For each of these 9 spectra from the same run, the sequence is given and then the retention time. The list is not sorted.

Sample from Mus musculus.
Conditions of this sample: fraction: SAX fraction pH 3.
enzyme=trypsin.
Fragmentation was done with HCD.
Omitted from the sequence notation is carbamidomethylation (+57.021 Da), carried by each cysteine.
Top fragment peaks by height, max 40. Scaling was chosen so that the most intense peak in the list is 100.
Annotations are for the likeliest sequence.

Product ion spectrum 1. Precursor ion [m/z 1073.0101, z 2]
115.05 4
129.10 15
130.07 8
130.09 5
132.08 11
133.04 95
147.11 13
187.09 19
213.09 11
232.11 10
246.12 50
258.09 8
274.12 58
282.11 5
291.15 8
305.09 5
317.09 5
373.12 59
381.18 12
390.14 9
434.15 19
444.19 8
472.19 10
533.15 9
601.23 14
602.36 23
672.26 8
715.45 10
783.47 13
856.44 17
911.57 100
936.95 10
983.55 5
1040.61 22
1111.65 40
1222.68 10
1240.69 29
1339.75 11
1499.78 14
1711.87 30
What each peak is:
| m/z | ion |
|---|---|
| 147.11 | y1 +K |
| 602.36 | y5 |
| 715.45 | y6 +I |
| 911.57 | y8 +PV |
| 1040.61 | y9 +E |
| 1111.65 | y10 +A |
| 1240.69 | y11 +E |
| 1339.75 | y12 +V |
| 1499.78 | y13 +C |
| 1711.87 | y15 +PD |
| 856.44 | y15²⁺ |
| 274.12 | b2 +SW |
| 434.15 | b3 +C |
| 129.10 | y1-H2O |
| 130.09 | y1-NH3 |
| 1222.68 | y11-H2O |
| 246.12 | a2 |
| 213.09 | int. PD |
| 258.09 | int. CP |
| 373.12 | int. CPD |
| 472.19 | int. PDCV |
| 533.15 | int. CPDC |
| 601.23 | int. PDCVE |
| 672.26 | int. PDCVEA |
| 133.04 | imm C(cam) |
Candidate sequences: {"SWCPDCVEAEPVIREGLK": "near certain, 99%"}
Elution time: 64.1 minutes

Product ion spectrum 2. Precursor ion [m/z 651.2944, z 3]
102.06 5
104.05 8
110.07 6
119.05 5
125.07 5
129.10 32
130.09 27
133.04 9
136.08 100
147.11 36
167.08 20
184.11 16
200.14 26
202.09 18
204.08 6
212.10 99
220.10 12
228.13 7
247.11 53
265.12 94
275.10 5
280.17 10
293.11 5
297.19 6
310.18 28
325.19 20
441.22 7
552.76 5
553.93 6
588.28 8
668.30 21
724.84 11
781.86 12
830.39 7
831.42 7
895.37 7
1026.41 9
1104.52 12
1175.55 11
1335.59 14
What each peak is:
| m/z | ion |
|---|---|
| 147.11 | y1 +K |
| 310.18 | y2 +Y |
| 441.22 | y3 +M |
| 831.42 | y6 +RYA |
| 1104.52 | y9 +GTD |
| 552.76 | y9²⁺ |
| 1175.55 | y10 +A |
| 588.28 | y10²⁺ |
| 1335.59 | y11 +C |
| 668.30 | y11²⁺ |
| 724.84 | y12²⁺ +I |
| 781.86 | y13²⁺ +N |
| 830.39 | y14²⁺ +P |
| 553.93 | y14³⁺ |
| 293.11 | b2 +EY |
| 129.10 | y1-H2O |
| 130.09 | y1-NH3 |
| 275.10 | b2-H2O |
| 102.06 | a1 |
| 265.12 | a2 |
| 184.11 | int. PN-CO |
| 200.14 | int. NI-CO |
| 212.10 | int. PN |
| 228.13 | int. NI |
| 325.19 | int. PNI |
| 104.05 | imm M |
| 133.04 | imm C(cam) |
| 136.08 | imm Y |
Candidate sequences: {"EYPNICAGTDRYAMYK": "near certain, 99%"}
Elution time: 47.0 minutes

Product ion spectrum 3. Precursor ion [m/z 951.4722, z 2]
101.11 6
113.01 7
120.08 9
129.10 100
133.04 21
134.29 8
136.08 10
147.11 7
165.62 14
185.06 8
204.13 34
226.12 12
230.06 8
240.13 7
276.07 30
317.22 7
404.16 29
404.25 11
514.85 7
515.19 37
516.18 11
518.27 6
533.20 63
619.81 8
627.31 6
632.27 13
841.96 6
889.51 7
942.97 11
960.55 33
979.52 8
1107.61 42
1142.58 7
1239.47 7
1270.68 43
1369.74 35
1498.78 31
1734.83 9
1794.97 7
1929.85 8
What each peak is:
| m/z | ion |
|---|---|
| 147.11 | y1 +K |
| 204.13 | y2 +G |
| 317.22 | y3 +L |
| 404.25 | y4 +S |
| 889.51 | y8 |
| 960.55 | y9 +A |
| 1107.61 | y10 +F |
| 1270.68 | y11 +Y |
| 1369.74 | y12 +V |
| 1498.78 | y13 +E |
| 276.07 | b2 +CD |
| 404.16 | b3 +K |
| 533.20 | b4 +E |
| 632.27 | b5 +V |
| 129.10 | y1-H2O |
| 515.19 | b4-H2O |
| 516.18 | b4-NH3 |
| 133.04 | a1 |
| 942.97 | prec-NH3²⁺ |
| 101.11 | imm K |
| 120.08 | imm F |
| 136.08 | imm Y |
Candidate sequences: {"CDKEVYFAERVTSLGK": "near certain, 99%"}
Elution time: 51.1 minutes

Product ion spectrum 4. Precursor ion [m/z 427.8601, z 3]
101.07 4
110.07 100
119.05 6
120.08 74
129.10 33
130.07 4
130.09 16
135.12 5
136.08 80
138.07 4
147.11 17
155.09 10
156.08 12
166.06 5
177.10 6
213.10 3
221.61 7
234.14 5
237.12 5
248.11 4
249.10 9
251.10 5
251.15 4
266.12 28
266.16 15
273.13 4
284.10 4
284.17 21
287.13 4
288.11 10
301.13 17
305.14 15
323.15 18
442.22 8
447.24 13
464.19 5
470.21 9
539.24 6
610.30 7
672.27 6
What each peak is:
| m/z | ion |
|---|---|
| 147.11 | y1 +K |
| 284.17 | y2 +H |
| 447.24 | y3 +Y |
| 610.30 | y4 +Y |
| 266.12 | b2 +HQ |
| 323.15 | b3 +G |
| 470.21 | b4 +F |
| 672.27 | b6 +SD |
| 129.10 | y1-H2O |
| 130.09 | y1-NH3 |
| 266.16 | y2-H2O |
| 248.11 | b2-H2O |
| 249.10 | b2-NH3 |
| 305.14 | b3-H2O |
| 539.24 | b5-H2O |
| 442.22 | a4 |
| 273.13 | int. YH-CO |
| 301.13 | int. YH |
| 464.19 | int. YYH |
| 101.07 | imm Q |
| 110.07 | imm H |
| 120.08 | imm F |
| 136.08 | imm Y |
Candidate sequences: {"HQGFSDYYHK": "near certain, 99%"}
Elution time: 17.6 minutes

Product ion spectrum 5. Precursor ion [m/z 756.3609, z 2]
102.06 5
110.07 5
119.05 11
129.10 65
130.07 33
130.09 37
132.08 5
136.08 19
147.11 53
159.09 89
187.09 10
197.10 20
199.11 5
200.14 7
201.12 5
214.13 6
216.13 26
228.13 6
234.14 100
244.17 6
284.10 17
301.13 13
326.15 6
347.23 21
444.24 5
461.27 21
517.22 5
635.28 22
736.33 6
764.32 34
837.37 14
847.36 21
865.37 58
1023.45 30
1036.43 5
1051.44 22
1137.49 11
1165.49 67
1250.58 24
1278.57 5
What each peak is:
| m/z | ion |
|---|---|
| 147.11 | y1 +K |
| 234.14 | y2 +S |
| 347.23 | y3 +L |
| 461.27 | y4 +N |
| 214.13 | b2 +GR |
| 635.28 | b5 +EYE |
| 764.32 | b6 +E |
| 865.37 | b7 +T |
| 1051.44 | b8 +W |
| 1165.49 | b9 +N |
| 1278.57 | b10 +L |
| 129.10 | y1-H2O |
| 130.09 | y1-NH3 |
| 216.13 | y2-H2O |
| 444.24 | y4-NH3 |
| 197.10 | b2-NH3 |
| 326.15 | b3-NH3 |
| 847.36 | b7-H2O |
| 517.22 | b8-H2O²⁺ |
| 736.33 | a6 |
| 837.37 | a7 |
| 1023.45 | a8 |
| 1137.49 | a9 |
| 1250.58 | a10 |
| 200.14 | int. NL-CO |
| 201.12 | int. LS |
| 228.13 | int. NL |
| 301.13 | int. WN |
| 102.06 | imm E |
| 136.08 | imm Y |
| 159.09 | imm W |
Candidate sequences: {"GREYEETWNLSK": "near certain, 99%"}
Elution time: 30.8 minutes

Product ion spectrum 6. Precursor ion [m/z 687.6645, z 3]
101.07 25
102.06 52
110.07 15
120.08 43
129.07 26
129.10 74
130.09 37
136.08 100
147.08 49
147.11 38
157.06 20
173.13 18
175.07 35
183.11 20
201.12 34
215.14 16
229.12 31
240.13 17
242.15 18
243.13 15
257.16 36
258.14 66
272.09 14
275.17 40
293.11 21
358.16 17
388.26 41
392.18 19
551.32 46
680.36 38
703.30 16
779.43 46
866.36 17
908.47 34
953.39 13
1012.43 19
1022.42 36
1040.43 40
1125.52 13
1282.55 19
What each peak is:
| m/z | ion |
|---|---|
| 147.11 | y1 +K |
| 275.17 | y2 +Q |
| 388.26 | y3 +L |
| 551.32 | y4 +Y |
| 680.36 | y5 +E |
| 779.43 | y6 +V |
| 908.47 | y7 +E |
| 175.07 | b2 +SS |
| 703.30 | b6 |
| 866.36 | b7 +Y |
| 953.39 | b8 +S |
| 1040.43 | b9 +S |
| 1282.55 | b11 +LE |
| 129.10 | y1-H2O |
| 130.09 | y1-NH3 |
| 257.16 | y2-H2O |
| 258.14 | y2-NH3 |
| 157.06 | b2-H2O |
| 272.09 | b3-H2O |
| 1022.42 | b9-H2O |
| 147.08 | a2 |
| 1012.43 | a9 |
| 173.13 | int. SL-CO |
| 183.11 | int. SL-H2O |
| 201.12 | int. SL |
| 215.14 | int. LE-CO |
| 229.12 | int. EV |
| 242.15 | int. LQ |
| 243.13 | int. LE |
| 293.11 | int. EY |
| 358.16 | int. EVE |
| 392.18 | int. VEY |
| 101.07 | imm Q |
| 102.06 | imm E |
| 136.08 | imm Y |
Candidate sequences: {"SSDQERYSSLEVEYLQK": "near certain, 99%"}
Elution time: 50.1 minutes

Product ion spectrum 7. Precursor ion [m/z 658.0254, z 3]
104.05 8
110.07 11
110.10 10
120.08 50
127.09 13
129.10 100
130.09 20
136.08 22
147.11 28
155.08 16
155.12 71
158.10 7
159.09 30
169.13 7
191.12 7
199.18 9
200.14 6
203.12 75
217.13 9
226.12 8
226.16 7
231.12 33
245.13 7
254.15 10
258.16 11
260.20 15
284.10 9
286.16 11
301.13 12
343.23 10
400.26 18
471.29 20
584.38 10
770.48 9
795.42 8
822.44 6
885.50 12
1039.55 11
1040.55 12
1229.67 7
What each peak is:
| m/z | ion |
|---|---|
| 147.11 | y1 +K |
| 343.23 | y3 +PV |
| 400.26 | y4 +G |
| 471.29 | y5 +A |
| 584.38 | y6 +I |
| 770.48 | y8 +SV |
| 885.50 | y9 +D |
| 1229.67 | y12 +DTK |
| 231.12 | b2 +VM |
| 129.10 | y1-H2O |
| 130.09 | y1-NH3 |
| 203.12 | a2 |
| 226.12 | int. AGP |
| 254.15 | int. GPV |
| 104.05 | imm M |
| 159.09 | imm W |
Candidate sequences: {"VMVWNLDTKDSVIAGPVK": "near certain, 99%"}
Elution time: 74.1 minutes

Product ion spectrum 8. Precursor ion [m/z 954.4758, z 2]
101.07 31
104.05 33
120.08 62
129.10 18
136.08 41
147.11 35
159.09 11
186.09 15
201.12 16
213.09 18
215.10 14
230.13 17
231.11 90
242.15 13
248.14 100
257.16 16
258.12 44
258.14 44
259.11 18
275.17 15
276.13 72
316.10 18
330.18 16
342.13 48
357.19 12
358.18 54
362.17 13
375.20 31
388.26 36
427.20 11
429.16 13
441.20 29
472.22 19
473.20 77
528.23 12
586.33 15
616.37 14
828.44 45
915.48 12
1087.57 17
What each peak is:
| m/z | ion |
|---|---|
| 147.11 | y1 +K |
| 275.17 | y2 +Q |
| 388.26 | y3 +L |
| 616.37 | y5 +EV |
| 828.44 | y7 +PD |
| 915.48 | y8 +S |
| 1087.57 | y10 +AT |
| 276.13 | b2 +QF |
| 375.20 | b3 +V |
| 129.10 | y1-H2O |
| 257.16 | y2-H2O |
| 258.14 | y2-NH3 |
| 258.12 | b2-H2O |
| 259.11 | b2-NH3 |
| 357.19 | b3-H2O |
| 358.18 | b3-NH3 |
| 472.22 | b4-H2O |
| 473.20 | b4-NH3 |
| 101.07 | a1 |
| 248.14 | a2 |
| 201.12 | int. SL |
| 213.09 | int. PD |
| 215.10 | int. VD |
| 242.15 | int. LQ |
| 342.13 | int. PDE |
| 362.17 | int. FVD |
| 429.16 | int. SPDE |
| 441.20 | int. PDEV |
| 104.05 | imm M |
| 120.08 | imm F |
Candidate sequences: {"QFVDMSLATSPDEVLQK": "near certain, 99%"}
Elution time: 81.9 minutes

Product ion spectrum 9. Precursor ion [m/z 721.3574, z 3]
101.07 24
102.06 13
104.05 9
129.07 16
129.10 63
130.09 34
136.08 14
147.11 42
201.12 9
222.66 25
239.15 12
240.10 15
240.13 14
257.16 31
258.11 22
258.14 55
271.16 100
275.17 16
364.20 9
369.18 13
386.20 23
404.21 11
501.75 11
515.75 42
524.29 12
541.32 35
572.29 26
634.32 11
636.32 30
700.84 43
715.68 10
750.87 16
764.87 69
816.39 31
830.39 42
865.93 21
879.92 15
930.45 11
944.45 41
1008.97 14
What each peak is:
| m/z | ion |
|---|---|
| 147.11 | y1 +K |
| 275.17 | y2 +Q |
| 404.21 | y3 +E |
| 634.32 | y5 +MV |
| 541.32 | b4 |
| 271.16 | b4²⁺ |
| 364.20 | b6²⁺ +GE |
| 515.75 | b9²⁺ +SSE |
| 572.29 | b10²⁺ +L |
| 636.32 | b11²⁺ +Q |
| 700.84 | b12²⁺ +E |
| 764.87 | b13²⁺ +Q |
| 830.39 | b14²⁺ +M |
| 879.92 | b15²⁺ +V |
| 944.45 | b16²⁺ +E |
| 129.10 | y1-H2O |
| 130.09 | y1-NH3 |
| 257.16 | y2-H2O |
| 258.14 | y2-NH3 |
| 386.20 | y3-H2O |
| 524.29 | b4-NH3 |
| 715.68 | prec-NH3³⁺ |
| 240.10 | int. QE-H2O |
| 258.11 | int. QE |
| 101.07 | imm Q |
| 102.06 | imm E |
| 104.05 | imm M |
Candidate sequences: {"RRLDGESSELQEQMVEQK": "near certain, 99%"}
Elution time: 29.8 minutes